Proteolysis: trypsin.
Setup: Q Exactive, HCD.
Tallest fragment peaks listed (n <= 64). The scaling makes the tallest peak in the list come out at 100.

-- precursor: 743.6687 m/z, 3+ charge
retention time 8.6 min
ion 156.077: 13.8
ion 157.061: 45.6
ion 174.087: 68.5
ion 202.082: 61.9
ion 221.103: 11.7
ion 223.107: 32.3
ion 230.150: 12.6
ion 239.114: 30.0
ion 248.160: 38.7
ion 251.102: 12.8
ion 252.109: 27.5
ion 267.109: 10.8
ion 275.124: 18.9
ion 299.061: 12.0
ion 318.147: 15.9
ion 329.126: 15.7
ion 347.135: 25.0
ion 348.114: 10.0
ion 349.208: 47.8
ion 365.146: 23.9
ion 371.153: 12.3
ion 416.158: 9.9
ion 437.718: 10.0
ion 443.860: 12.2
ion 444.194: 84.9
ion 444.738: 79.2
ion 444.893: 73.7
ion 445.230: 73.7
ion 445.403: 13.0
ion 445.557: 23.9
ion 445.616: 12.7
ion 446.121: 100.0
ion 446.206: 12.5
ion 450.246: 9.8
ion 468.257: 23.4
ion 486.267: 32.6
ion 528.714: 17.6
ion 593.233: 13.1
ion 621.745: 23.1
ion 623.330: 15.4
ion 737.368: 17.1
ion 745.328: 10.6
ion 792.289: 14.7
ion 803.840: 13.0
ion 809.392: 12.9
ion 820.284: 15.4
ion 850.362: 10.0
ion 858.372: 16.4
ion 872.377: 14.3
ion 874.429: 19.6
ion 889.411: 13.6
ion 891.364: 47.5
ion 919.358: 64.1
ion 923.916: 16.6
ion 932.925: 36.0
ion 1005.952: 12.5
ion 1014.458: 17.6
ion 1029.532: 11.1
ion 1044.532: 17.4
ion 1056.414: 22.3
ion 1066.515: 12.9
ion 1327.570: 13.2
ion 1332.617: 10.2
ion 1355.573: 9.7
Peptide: unassigned
Neutral mass: 2227.984 Da